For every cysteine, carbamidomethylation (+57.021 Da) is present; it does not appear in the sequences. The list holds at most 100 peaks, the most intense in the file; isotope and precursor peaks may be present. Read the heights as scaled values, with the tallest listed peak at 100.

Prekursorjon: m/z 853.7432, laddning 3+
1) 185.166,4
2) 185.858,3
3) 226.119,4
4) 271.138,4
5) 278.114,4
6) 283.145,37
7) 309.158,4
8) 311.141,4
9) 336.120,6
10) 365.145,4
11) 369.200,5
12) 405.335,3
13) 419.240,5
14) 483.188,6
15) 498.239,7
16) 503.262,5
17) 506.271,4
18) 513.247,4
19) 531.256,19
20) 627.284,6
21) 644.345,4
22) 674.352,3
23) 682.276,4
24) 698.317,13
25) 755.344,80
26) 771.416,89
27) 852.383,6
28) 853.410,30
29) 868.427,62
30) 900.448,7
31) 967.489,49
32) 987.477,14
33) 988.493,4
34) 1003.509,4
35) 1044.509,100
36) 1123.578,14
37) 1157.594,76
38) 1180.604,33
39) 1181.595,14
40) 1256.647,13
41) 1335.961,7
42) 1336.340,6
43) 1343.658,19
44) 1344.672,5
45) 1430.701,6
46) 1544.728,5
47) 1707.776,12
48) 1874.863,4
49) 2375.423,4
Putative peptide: FYGDAQAVYNSYGGVVLGAEEGHR [very likely]
Calculated monoisotopic mass: 2558.1826 Da
Explained intensity: 47%
Measured neutral mass: 2558.208 Da
Interpreted peaks: internal AQA = 271.138; internal YN = 278.114; a(2) = 283.145; b(2) = 311.141; internal YGD = 336.120; internal YNS = 365.145; y(3) = 369.200; b(4) = 483.188; y(4) = 498.239; y(5) = 627.284; b(6) = 682.276; y(6) = 698.317; y(7) = 755.344; y(8) = 868.427; y(9) = 967.489; y(19)^2 = 1003.509; y(11) = 1123.578; y(12) = 1180.604; y(13) = 1343.658; y(13) iso1 = 1344.672; y(14) = 1430.701; y(15) = 1544.728; y(16) = 1707.776

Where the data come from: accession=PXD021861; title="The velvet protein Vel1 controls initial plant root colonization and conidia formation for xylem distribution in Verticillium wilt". Species of origin: Verticillium dahliae JR2. Conditions of this sample: strain: JR2; material: mycelium; medium: potato dextrose medium; time: 72 h growth; extract: GFP-Trap affinity pull-down. Enzymatic digestion was performed using trypsin. Measurements were performed with Q Exactive HF as the instrument. Note that fragments of known charge are reported as if singly charged.